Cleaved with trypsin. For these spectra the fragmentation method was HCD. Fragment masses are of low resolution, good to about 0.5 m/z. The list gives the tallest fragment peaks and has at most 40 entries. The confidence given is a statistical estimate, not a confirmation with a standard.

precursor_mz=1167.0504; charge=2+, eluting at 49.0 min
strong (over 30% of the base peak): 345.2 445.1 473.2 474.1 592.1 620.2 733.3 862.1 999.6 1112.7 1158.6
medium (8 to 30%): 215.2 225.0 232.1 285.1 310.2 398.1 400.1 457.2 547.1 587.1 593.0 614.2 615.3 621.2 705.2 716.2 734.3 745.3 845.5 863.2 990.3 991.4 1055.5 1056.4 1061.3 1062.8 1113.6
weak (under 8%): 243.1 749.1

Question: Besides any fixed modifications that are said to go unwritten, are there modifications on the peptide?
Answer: Yes; carbamidomethylation on C10.

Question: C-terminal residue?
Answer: Arginine, R.

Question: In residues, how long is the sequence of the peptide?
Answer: 20 amino acid residues.

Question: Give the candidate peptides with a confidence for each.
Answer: YGDHFIEQAC[Carbamidomethyl]GPLEEIELGR
Posterior probability: 0.99

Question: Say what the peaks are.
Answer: 215.2 y2-NH3, 232.1 y2, 345.2 y3, 445.1 a4, 457.2 y4-NH3, 473.2 b4, 587.1 y5, 592.1 a5, 620.2 b5, 621.2 b5 M+1, 705.2 a6, 716.2 y6, 733.3 b6, 734.3 b6 M+1, 845.5 y7, 862.1 b7, 863.2 b7 M+1, 990.3 b8, 991.4 b8 M+1, 999.6 y17^2, 1055.5 y9, 1056.4 y9 M+1, 1061.3 b9, 1112.7 y10, 1113.6 y10 M+1

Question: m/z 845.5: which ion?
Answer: That peak, m/z 845.5, is y7: the last 7 residues (EEIELGR), charge 1+.

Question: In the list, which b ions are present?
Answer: b4, b5, b6, b7, b8 and b9.

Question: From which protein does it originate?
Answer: Uncharacterized protein (zpbU, S5DQ55), residues 31 to 50.